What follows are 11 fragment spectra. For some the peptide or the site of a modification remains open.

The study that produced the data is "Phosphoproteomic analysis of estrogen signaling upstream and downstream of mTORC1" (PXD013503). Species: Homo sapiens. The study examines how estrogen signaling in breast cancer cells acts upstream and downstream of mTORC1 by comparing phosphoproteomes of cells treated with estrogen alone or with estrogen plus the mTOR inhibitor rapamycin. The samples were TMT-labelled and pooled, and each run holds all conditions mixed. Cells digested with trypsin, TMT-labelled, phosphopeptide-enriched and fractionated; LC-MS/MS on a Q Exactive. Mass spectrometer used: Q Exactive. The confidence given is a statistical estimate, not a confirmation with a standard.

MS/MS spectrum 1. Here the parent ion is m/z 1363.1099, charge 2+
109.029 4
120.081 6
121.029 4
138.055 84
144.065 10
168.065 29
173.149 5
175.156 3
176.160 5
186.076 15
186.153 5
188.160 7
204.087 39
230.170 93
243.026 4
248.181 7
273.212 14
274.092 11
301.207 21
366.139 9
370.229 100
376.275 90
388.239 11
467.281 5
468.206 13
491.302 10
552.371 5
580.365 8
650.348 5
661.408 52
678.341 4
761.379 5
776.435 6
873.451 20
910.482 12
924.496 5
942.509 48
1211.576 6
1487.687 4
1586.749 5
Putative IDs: no confident match
Precursor neutral mass: 2724.205 Da

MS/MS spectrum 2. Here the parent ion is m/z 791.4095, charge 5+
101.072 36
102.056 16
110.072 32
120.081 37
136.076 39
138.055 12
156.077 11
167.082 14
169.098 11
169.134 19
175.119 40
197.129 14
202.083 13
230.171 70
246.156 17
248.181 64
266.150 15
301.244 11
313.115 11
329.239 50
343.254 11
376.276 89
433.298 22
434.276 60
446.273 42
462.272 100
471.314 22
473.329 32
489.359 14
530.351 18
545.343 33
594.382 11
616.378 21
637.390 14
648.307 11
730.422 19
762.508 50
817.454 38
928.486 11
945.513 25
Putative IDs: no reliable match
Precursor neutral mass: 3952.011 Da

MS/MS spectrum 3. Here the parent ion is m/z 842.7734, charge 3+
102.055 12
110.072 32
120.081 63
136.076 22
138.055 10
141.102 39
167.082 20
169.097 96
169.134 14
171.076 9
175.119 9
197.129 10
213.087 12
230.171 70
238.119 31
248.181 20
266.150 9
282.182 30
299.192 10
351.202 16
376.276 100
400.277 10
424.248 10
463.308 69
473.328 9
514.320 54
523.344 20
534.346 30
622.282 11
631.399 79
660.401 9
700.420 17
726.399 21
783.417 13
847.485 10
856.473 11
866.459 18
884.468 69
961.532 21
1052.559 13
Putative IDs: none found
Precursor neutral mass: 2525.298 Da

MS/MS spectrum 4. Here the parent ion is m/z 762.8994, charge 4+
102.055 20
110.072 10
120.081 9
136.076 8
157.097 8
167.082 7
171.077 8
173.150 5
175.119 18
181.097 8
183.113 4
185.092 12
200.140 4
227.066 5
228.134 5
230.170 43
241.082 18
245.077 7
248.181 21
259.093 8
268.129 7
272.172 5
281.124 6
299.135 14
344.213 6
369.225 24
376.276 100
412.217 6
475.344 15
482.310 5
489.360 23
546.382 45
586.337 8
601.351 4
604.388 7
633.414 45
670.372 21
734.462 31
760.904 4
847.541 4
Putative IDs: unknown
Precursor neutral mass: 3047.568 Da

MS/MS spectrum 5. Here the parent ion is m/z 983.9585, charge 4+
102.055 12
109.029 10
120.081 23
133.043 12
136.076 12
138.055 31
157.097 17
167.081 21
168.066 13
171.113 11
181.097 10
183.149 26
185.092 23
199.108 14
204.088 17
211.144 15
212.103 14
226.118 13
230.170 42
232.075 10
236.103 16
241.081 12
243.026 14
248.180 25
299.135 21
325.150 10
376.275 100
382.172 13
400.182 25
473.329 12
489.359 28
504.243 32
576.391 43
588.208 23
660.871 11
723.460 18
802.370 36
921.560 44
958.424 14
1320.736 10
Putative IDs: not identified
Precursor neutral mass: 3931.805 Da

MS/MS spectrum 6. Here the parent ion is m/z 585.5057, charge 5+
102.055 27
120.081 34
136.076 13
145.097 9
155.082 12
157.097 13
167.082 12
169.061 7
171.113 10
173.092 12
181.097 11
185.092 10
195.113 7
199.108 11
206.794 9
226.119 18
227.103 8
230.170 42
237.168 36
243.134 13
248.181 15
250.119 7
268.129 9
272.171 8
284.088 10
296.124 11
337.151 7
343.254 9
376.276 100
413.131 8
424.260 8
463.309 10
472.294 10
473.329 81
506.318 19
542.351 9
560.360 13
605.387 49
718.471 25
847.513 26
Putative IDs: not identified
Precursor neutral mass: 2922.492 Da

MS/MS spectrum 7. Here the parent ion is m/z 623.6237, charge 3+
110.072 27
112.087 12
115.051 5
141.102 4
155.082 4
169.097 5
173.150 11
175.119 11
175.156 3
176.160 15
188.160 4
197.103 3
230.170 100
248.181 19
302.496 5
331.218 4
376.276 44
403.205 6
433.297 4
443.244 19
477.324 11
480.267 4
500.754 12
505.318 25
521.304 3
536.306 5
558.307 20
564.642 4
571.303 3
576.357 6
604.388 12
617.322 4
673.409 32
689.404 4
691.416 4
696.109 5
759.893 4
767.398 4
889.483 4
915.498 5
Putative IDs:
- (+229.16)-S(+79.97)GSQGRTDS(+79.97)VEK(+229.16) - 50%
- (+229.16)-SGS(+79.97)QGRTDS(+79.97)VEK(+229.16) - 40%
These differ only in where the modification sits.
Species: Homo sapiens
Precursor neutral mass: 1867.849 Da
Marked peaks, taking the likeliest candidate:
- 112.087: imm R-NH3
- 230.170: tag ion
- 376.276: y1
- 443.244: b3-H3PO4
- 500.754: b8-H3PO4++
- 505.318: y2
- 571.303: b4-H3PO4
- 604.388: y3
- 673.409: y4-H3PO4
- 889.483: y6-H3PO4

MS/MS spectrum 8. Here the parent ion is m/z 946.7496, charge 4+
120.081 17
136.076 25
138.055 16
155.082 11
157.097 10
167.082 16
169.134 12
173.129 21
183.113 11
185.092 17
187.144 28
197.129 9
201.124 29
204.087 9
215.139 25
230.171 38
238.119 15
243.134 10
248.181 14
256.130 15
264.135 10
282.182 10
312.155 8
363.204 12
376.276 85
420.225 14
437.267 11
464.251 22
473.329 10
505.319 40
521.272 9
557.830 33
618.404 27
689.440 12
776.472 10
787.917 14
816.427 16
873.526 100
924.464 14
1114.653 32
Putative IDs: unidentified
Precursor neutral mass: 3782.969 Da

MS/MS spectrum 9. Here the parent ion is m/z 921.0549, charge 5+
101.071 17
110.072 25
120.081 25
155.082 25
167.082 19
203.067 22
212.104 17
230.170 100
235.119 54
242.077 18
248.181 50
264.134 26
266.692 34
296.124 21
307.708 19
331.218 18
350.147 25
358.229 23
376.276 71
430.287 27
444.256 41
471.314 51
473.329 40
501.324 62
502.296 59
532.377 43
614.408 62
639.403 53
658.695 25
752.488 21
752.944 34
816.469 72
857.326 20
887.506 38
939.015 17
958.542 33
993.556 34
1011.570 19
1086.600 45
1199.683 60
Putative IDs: no confident match
Precursor neutral mass: 4600.238 Da

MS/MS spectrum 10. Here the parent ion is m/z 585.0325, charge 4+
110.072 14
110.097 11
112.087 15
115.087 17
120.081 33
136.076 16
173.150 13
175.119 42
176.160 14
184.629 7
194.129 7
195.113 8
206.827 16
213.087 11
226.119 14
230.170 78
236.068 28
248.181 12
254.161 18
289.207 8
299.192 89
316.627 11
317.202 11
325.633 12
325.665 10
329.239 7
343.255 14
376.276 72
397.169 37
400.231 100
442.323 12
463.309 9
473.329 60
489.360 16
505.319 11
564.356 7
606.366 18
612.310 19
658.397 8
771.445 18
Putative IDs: no reliable match
Precursor neutral mass: 2336.101 Da

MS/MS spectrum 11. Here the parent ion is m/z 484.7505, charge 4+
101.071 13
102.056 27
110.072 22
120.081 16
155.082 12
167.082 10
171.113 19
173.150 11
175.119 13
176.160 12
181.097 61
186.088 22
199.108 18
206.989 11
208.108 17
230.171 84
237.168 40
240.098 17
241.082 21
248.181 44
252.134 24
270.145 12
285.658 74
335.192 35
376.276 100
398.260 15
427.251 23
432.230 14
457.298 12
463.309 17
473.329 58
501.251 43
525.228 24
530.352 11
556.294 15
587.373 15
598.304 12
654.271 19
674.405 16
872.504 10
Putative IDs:
- (+229.16)-SDS(+79.97)PVPTAPTSGGPK(+229.16) - 95%
Species: Homo sapiens
Precursor neutral mass: 1934.973 Da
Marked peaks:
- 230.171: tag ion
- 237.168: y2++
- 252.134: internal-PTA-H2O
- 270.145: internal-PTA
- 335.192: y12++++
- 376.276: y1
- 432.230: b2
- 473.329: y2
- 501.251: b3-H3PO4
- 530.352: y3
- 587.373: y4
- 598.304: b4-H3PO4
- 674.405: y5
- 872.504: y7